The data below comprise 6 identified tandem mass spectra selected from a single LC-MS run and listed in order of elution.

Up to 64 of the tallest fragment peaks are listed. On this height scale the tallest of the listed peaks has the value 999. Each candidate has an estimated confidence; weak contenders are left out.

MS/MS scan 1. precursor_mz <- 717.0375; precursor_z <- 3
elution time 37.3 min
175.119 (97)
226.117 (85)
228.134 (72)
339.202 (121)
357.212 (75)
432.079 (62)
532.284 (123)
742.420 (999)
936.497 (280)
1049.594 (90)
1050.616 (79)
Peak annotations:
* 175.119 = y1 +R
* 532.284 = y6
* 742.420 = y8 +PI
* 936.497 = y10 +GH
* 1049.594 = y11 +L
* 357.212 = b3 +DKL
* 226.117 = b2-H2O
* 339.202 = b3-H2O
* 228.134 = internal LN
Interpretation: DKLNVNGGAC(+57.02)ALGHPIGATGAR
How sure: fairly confident
Next best: -
Mods: carbamidomethylation on C10
Calculated mass: 2148.0858 Da
Measured neutral mass: 2148.091 Da

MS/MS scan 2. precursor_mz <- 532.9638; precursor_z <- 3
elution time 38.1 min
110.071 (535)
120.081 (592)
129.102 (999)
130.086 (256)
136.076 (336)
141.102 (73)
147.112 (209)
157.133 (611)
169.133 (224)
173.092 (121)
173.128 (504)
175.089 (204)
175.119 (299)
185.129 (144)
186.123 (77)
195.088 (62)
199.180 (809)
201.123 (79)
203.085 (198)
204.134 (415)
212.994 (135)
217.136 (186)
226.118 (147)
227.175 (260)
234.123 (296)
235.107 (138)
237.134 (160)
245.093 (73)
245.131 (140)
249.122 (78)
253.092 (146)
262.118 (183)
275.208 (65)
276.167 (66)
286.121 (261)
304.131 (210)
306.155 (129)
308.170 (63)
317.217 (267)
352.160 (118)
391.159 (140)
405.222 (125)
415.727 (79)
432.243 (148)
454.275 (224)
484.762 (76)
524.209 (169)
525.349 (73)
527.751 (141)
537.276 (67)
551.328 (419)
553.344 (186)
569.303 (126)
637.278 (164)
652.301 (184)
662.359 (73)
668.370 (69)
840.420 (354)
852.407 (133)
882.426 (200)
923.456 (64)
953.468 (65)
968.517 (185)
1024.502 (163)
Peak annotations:
* 147.112 = y1 +K
* 204.134 = y2 +G
* 317.217 = y3 +I
* 432.243 = y4 +D
* 569.303 = y5 +H
* 668.370 = y6 +V
* 840.420 = y8 +GD
* 968.517 = y9 +K
* 484.762 = y9²⁺
* 227.175 = b2 +IL
* 129.102 = y1-H2O
* 130.086 = y1-NH3
* 186.123 = y2-H2O
* 199.180 = a2
* 286.121 = internal MAT-H2O
* 304.131 = internal MAT
* 352.160 = internal DVH
* 110.071 = immonium H
Interpretation: ILMATVKGDVHDIGK
How sure: confident
Next best: -
Mods: none
Calculated mass: 1595.8705 Da
Measured neutral mass: 1595.870 Da

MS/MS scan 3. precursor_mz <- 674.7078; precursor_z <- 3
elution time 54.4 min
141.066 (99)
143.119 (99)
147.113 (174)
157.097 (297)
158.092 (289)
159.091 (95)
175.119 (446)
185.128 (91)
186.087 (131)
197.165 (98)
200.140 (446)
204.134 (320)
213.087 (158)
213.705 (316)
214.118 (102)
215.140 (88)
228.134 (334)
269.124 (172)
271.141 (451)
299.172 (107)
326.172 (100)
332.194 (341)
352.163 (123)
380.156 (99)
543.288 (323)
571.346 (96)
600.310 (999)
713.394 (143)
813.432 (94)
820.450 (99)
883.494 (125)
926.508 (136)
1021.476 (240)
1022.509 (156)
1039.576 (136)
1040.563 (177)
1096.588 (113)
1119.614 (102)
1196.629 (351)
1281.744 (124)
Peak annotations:
* 147.113 = y1 +K
* 204.134 = y2 +G
* 332.194 = y4 +GA
* 543.288 = y6 +PN
* 600.310 = y7 +G
* 713.394 = y8 +L
* 883.494 = y10 +GL
* 157.097 = b2 +GV
* 271.141 = b3 +N
* 1196.629 = b13
* 185.128 = internal LA
* 186.087 = internal GAG
* 200.140 = internal NL-CO
* 214.118 = internal VN
* 228.134 = internal NL
* 269.124 = internal GPN
* 299.172 = internal NLA
Interpretation: GVNLAVGRGESVGLLGPNGAGK
How sure: confident
Next best: -
Mods: none
Calculated mass: 2021.1018 Da
Measured neutral mass: 2021.102 Da

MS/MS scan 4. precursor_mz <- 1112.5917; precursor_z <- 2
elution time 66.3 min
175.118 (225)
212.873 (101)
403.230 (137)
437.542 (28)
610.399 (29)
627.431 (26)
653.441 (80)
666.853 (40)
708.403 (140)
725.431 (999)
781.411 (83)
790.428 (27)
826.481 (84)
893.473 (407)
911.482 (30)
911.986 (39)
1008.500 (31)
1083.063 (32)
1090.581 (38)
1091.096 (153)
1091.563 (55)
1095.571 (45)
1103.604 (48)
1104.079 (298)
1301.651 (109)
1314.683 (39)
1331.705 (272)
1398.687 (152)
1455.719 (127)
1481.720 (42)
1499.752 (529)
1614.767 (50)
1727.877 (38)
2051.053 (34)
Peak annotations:
* 175.118 = y1 +R
* 403.230 = y3 +VE
* 893.473 = y7
* 1008.500 = y8 +D
* 1301.651 = y11 +GHV
* 1398.687 = y12 +P
* 1499.752 = y13 +T
* 1614.767 = y14 +D
* 1727.877 = y15 +I
* 610.399 = b5
* 725.431 = b6 +D
* 826.481 = b7 +T
* 1331.705 = b12
* 790.428 = b14²⁺ +FT
* 911.482 = b16²⁺ +IE
* 1481.720 = y13-H2O
* 911.986 = y16-H2O²⁺
* 2051.053 = y18-NH3
* 708.403 = b6-NH3
* 1314.683 = b12-NH3
* 781.411 = b14-H2O²⁺
* 1103.604 = p-H2O²⁺
* 1104.079 = p-NH3²⁺
Interpretation: RLNIIDTPGHVDFTIEVER
How sure: confident
Next best: -
Mods: none
Calculated mass: 2223.1648 Da
Measured neutral mass: 2223.169 Da

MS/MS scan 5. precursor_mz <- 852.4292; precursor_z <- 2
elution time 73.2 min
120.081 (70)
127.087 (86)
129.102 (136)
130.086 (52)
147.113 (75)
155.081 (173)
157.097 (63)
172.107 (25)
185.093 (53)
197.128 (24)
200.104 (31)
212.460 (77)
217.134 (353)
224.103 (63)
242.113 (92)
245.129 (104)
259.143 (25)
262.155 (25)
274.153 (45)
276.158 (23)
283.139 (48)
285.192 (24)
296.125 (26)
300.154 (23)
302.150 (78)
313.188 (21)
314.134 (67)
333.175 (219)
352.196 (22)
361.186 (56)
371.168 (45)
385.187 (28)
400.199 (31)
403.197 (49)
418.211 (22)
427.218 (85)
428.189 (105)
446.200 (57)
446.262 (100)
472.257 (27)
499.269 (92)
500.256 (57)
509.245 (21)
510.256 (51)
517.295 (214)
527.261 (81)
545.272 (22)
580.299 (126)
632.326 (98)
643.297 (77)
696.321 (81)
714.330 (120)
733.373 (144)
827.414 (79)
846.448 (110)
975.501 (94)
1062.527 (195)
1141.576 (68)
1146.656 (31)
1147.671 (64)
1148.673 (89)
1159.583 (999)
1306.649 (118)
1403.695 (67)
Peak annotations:
* 147.113 = y1 +K
* 276.158 = y2 +E
* 333.175 = y3 +G
* 1062.527 = y10
* 1159.583 = y11 +P
* 580.299 = y11²⁺
* 1306.649 = y12 +F
* 1403.695 = y13 +P
* 157.097 = b2 +VG
* 545.272 = b6
* 130.086 = y1-NH3
* 1141.576 = y11-H2O
* 283.139 = b4-H2O
* 527.261 = b6-H2O
* 129.102 = a2
* 127.087 = internal GP-CO
* 155.081 = internal GP
* 217.134 = internal PF-CO
* 224.103 = internal SGP-H2O
* 242.113 = internal SGP
* 245.129 = internal PF
* 302.150 = internal GPF
* 120.081 = immonium F
Interpretation: VGSGPFPTELTDAVGEK
How sure: confident
Next best: -
Mods: none
Calculated mass: 1702.8414 Da
Measured neutral mass: 1702.844 Da

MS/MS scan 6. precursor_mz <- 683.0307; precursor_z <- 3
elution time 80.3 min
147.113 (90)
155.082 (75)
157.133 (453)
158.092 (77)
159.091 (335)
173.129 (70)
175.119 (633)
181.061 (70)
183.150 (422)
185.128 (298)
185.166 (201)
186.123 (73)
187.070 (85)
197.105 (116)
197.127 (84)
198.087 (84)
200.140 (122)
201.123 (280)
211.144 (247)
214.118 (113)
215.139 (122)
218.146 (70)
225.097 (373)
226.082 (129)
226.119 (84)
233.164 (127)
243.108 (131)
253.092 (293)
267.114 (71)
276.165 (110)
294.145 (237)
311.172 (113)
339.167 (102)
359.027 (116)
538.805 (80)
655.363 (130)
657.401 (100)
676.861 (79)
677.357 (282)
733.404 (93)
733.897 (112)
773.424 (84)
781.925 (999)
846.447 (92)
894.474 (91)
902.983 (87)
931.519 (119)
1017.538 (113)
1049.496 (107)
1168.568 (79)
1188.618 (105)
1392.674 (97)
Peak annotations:
* 175.119 = y1 +R
* 538.805 = y8²⁺
* 676.861 = y10²⁺ +FE
* 733.404 = y11²⁺ +L
* 781.925 = y12²⁺ +P
* 846.447 = y13²⁺ +E
* 902.983 = y14²⁺ +L
* 243.108 = b2 +QN
* 158.092 = y1-NH3
* 655.363 = y5-NH3
* 931.519 = y7-NH3
* 1188.618 = y9-NH3
* 773.424 = y12-NH3²⁺
* 894.474 = y14-NH3²⁺
* 225.097 = b2-H2O
* 226.082 = b2-NH3
* 339.167 = b3-NH3
* 677.357 = p-NH3³⁺
* 183.150 = internal PL-CO
* 211.144 = internal PL
Interpretation: QNLEPLFEQYINNLRR
How sure: fairly confident
Next best: -
Mods: none
Calculated mass: 2046.0647 Da
Measured neutral mass: 2046.070 Da

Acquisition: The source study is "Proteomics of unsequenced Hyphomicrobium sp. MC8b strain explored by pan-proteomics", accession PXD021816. The sample was prepared from Hyphomicrobium sp. MC8b. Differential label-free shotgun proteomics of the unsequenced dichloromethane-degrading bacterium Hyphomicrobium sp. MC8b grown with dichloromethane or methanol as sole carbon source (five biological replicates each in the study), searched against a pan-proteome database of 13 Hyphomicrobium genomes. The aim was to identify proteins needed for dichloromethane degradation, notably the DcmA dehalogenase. The sample: strain: MC8b; material: cells; medium: mineral minimal medium; time: exponential phase; genome: PRJEB40967. Enzymatic digestion was performed using trypsin. Tandem mass spectra were obtained on Q Exactive HF.